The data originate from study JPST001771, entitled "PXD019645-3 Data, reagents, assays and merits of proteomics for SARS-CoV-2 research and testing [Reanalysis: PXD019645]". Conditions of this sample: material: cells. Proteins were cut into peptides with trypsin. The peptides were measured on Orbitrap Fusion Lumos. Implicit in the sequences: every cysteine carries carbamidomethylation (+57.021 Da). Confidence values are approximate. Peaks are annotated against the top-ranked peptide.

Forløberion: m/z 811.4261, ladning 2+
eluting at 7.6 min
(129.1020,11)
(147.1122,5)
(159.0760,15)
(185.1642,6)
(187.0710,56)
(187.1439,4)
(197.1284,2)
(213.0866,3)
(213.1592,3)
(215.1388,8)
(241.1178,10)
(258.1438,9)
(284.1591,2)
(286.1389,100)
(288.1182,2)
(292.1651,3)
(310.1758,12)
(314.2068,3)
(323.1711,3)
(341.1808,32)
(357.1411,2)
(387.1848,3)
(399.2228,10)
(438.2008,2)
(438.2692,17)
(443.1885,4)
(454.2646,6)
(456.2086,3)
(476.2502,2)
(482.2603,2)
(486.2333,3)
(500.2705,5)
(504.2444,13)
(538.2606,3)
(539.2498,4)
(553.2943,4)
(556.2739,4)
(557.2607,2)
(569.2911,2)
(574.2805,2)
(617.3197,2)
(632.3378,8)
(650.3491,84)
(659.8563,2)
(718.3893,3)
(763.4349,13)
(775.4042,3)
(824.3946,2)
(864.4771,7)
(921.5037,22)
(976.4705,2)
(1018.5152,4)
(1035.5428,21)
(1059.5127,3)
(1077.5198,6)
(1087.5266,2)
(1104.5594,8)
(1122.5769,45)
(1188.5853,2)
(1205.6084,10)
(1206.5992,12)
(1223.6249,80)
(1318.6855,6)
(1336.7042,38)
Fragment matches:
147.1122,y(1) +K
310.1758,y(2) +Y
438.2692,y(3) +K
553.2943,y(4) +D
650.3491,y(5) +P
763.4349,y(6) +L
864.4771,y(7) +T
921.5037,y(8) +G
1035.5428,y(9) +N
1122.5769,y(10) +S
1223.6249,y(11) +T
1336.7042,y(12) +I
718.3893,y(13)(2+) +V
187.0710,b(2) +DA
286.1389,b(3) +V
399.2228,b(4) +I
500.2705,b(5) +T
129.1020,y(1)-H2O
292.1651,y(2)-H2O
632.3378,y(5)-H2O
1018.5152,y(9)-NH3
1104.5594,y(10)-H2O
1205.6084,y(11)-H2O
1206.5992,y(11)-NH3
1318.6855,y(12)-H2O
659.8563,y(12)-H2O(2+)
482.2603,b(5)-H2O
569.2911,b(6)-H2O
159.0760,a(2)
258.1438,a(3)
185.1642,VI-CO internal
187.1439,IT-CO internal
197.1284,IT-H2O internal
213.0866,PD internal
213.1592,VI internal
215.1388,IT internal
314.2068,VIT internal
341.1808,PDK internal
454.2646,LPDK internal
504.2444,PDKY internal
Best match: DAVITSNGTLPDKYK
Conf.: 0.99
PTMs: none | Theoretical neutral mass: 1620.8359 Da | Mass error: +1.1 ppm | Matched intensity: 91% | Bonds covered: 13 of 14 | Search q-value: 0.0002 | Residues whose order the peaks leave open: D1-A2